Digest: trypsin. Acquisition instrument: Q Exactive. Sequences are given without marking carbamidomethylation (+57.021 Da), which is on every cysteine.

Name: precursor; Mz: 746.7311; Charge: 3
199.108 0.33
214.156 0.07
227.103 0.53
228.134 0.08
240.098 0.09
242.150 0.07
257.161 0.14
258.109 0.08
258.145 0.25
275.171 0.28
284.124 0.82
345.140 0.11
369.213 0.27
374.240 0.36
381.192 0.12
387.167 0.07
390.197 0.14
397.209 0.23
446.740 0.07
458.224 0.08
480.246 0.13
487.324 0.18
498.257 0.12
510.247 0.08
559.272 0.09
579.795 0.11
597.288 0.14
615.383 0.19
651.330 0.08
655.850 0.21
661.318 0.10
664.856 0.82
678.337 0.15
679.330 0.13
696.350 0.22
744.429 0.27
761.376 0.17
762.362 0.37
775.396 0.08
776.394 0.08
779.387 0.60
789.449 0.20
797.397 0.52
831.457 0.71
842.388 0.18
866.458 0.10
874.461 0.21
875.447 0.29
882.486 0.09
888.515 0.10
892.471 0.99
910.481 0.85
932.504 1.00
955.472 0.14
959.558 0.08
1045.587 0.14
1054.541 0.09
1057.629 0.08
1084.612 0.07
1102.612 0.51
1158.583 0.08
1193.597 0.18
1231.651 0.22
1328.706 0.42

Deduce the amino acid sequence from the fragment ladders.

The precursor at m/z 746.7311, charge 3+, has a neutral mass of 2237.171 Da.

Series: y; read from: C-terminus; start: water plus a proton (19.018):
y2 275.171: +256.153 = perhaps K + Q (order unknown)
y3 374.240: +99.069 = V
y4 487.324: +113.084 = L/I
y5 615.383: +128.059 = Q
y6 744.429: +129.046 = E
y7 831.457: +87.028 = S
y8 932.504: +101.047 = T
y9 1045.587: +113.083 = L/I
y10 1102.612: +57.025 = G
y11 1231.651: +129.039 = E
y12 1328.706: +97.055 = P
Remaining mass between the last y ion and MH+: 909.47 = an open gap

For the b series, read from the N-terminus and start from a proton (1.007):
b2 242.150: +241.143 = perhaps L/I + Q (order unknown)
b4 510.247: +268.097 = perhaps H + M (order unknown)
b6 696.350: +186.103 = perhaps S + V (order unknown)
b7 797.397: +101.047 = T
b8 910.481: +113.084 = L/I
b ion 1193.597: +283.116 = perhaps P + W (order unknown)

That gives (241.143 Da)(268.097 Da)(186.103 Da)TLPEGLTSEQLV(256.153 Da); these steps do not settle the rest. I and L are not distinguished.

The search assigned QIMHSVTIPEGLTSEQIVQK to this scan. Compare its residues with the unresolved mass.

Gap 241.143 -> QI (241.143)
Gap 268.097 -> MH (268.099)
Gap 186.103 -> SV (186.100)
Gap 256.153 -> QK (256.154)
Peptide mass: 2237.173 Da (calculated).

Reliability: confident
Explained peaks: 199.108 -> internal-PE-CO; 214.156 -> a2; 227.103 -> internal-PE; 228.134 -> internal-VQ; 240.098 -> internal-EQ-H2O; 242.150 -> b2; 257.161 -> y2-H2O; 258.109 -> internal-EQ; 258.145 -> y2-NH3; 275.171 -> y2; 284.124 -> internal-PEG; 345.140 -> internal-SEQ; 374.240 -> y3; 390.197 -> b7-H2O^2; 397.209 -> internal-IPEG; 446.740 -> b8-H2O^2; 458.224 -> internal-SEQI; 487.324 -> y4; 498.257 -> internal-PEGLT; 510.247 -> b4; 615.383 -> y5; 655.850 -> y12-H2O^2; 664.856 -> y12^2; 678.337 -> b6-H2O; 696.350 -> b6; 744.429 -> y6; 779.387 -> b7-H2O; 797.397 -> b7; 831.457 -> y7; 882.486 -> a8; 892.471 -> b8-H2O; 910.481 -> b8; 932.504 -> y8; 1045.587 -> y9; 1102.612 -> y10; 1193.597 -> b11; 1231.651 -> y11; 1328.706 -> y12